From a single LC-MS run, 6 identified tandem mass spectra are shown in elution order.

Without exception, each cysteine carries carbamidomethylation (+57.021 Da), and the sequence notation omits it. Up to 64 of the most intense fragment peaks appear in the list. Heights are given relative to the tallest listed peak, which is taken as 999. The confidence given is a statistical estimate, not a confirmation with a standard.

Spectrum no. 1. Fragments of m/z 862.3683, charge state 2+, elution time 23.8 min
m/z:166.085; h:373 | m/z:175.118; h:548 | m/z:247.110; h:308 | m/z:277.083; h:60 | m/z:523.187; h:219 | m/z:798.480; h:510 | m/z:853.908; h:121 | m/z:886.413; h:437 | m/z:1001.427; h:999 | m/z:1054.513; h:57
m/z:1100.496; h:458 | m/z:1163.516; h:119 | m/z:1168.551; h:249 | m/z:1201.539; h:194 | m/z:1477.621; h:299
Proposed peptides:
#1 VM[Oxidation]M[Oxidation]ETVDGEYQAYR	90%
Chemical formula: C72H110N18O27S2 | Precursor error: -0.5 ppm
Fragment assignments:
ion	m/z
y1	175.118
b2	247.110
internal M[Oxidation]E	277.083
b4	523.187
y8	1001.427
y9	1100.496
y10	1201.539
y12	1477.621

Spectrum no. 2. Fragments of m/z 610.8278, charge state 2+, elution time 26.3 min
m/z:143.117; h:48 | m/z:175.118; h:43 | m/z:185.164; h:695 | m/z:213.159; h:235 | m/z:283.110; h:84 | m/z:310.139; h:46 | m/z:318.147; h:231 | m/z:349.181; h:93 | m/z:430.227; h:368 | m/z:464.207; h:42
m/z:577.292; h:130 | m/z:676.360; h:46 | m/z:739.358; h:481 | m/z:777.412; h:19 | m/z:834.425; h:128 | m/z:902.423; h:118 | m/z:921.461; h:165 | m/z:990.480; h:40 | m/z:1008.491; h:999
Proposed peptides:
#1 VISSGTVLDSSR	99%
Chemical formula: C50H89N15O20 | Precursor error: +0.2 ppm
Fragment assignments:
ion	m/z
y1	175.118
a2	185.164
b2	213.159
y3	349.181
y4	464.207
y5	577.292
y6	676.360
y7	777.412
y8	834.425
y9	921.461
y10-H2O	990.480
y10	1008.491

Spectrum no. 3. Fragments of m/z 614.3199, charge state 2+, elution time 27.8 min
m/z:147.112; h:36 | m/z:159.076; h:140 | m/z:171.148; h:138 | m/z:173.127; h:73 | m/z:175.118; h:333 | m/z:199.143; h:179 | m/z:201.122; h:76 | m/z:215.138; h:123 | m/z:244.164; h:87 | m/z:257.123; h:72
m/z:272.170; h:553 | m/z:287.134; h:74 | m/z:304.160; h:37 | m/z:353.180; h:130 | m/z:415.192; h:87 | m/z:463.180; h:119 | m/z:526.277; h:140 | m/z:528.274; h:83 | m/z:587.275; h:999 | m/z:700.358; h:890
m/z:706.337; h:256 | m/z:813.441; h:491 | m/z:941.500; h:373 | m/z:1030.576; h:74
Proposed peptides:
#1 SAQQLLGEEPR	99%
Chemical formula: C51H86N16O19 | Precursor error: -0.2 ppm
Fragment assignments:
ion	m/z
b2	159.076
y1	175.118
internal QQ	257.123
y2	272.170
b3	287.134
b4	415.192
y9-H2O 2+	526.277
b5	528.274
y5	587.275
y6	700.358
y7	813.441
y8	941.500

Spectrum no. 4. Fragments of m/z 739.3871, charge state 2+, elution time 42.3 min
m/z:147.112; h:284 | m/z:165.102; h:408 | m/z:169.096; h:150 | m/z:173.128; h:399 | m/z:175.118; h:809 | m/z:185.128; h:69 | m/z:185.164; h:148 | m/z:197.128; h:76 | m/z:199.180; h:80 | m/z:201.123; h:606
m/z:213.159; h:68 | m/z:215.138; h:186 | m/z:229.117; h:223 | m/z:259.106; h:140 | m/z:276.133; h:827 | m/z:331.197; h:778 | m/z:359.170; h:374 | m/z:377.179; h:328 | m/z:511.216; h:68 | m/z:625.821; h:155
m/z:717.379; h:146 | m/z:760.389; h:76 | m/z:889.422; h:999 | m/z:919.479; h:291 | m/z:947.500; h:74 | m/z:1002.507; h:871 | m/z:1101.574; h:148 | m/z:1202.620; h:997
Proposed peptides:
#1 FQTVLGDTVADPSK	90%
Chemical formula: C65H104N16O23 | Precursor error: +9.2 ppm
Fragment assignments:
ion	m/z
y1	147.112
internal TV-CO	173.128
internal VL-CO	185.164
internal TV	201.123
internal VL	213.159
b2-NH3	259.106
b2	276.133
y3	331.197
b3-H2O	359.170
b3	377.179
y7	717.379
y9	889.422
y10	1002.507
y11	1101.574
y12	1202.620

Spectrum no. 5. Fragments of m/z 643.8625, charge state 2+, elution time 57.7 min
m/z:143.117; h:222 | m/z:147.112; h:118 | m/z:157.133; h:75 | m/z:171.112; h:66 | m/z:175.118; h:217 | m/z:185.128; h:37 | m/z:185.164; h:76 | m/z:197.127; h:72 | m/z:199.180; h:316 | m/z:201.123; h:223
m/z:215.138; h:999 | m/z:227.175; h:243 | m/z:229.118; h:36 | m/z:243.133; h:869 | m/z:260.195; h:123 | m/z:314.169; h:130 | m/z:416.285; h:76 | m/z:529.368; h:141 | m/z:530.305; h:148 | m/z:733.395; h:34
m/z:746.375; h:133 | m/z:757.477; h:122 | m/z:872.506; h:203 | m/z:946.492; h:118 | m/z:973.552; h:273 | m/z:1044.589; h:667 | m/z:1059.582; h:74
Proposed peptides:
#1 LEATDIDLGVLK	99%
Chemical formula: C57H99N13O20 | Precursor error: -1.9 ppm
Fragment assignments:
ion	m/z
internal LG-CO	143.117
y1	147.112
internal LG	171.112
internal DI-CO	201.123
a2	215.138
internal DI	229.118
b2	243.133
y2	260.195
b3	314.169
y4	416.285
y5	529.368
y7	757.477
y8	872.506
y9	973.552
y10	1044.589

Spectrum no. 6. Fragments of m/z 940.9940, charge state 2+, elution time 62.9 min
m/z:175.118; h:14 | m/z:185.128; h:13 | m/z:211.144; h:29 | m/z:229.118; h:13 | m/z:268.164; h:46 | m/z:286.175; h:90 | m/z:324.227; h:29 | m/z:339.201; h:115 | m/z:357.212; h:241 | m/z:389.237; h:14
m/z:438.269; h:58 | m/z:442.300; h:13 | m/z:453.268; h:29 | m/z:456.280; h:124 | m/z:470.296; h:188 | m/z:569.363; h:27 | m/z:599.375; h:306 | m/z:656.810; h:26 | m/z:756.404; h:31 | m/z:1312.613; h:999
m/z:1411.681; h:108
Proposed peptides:
#1 AITALVPSQEDFAYSIR	90%
Chemical formula: C85H133N21O27 | Precursor error: +2.9 ppm
Fragment assignments:
ion	m/z
y1	175.118
b2	185.128
b3-H2O	268.164
b3	286.175
b4-H2O	339.201
b4	357.212
a5	442.300
b5	470.296
b6	569.363
y11 2+	656.810
y6	756.404
y11	1312.613
y12	1411.681

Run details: Digested with trypsin. The mass spectrometer used for acquisition was Q Exactive HF.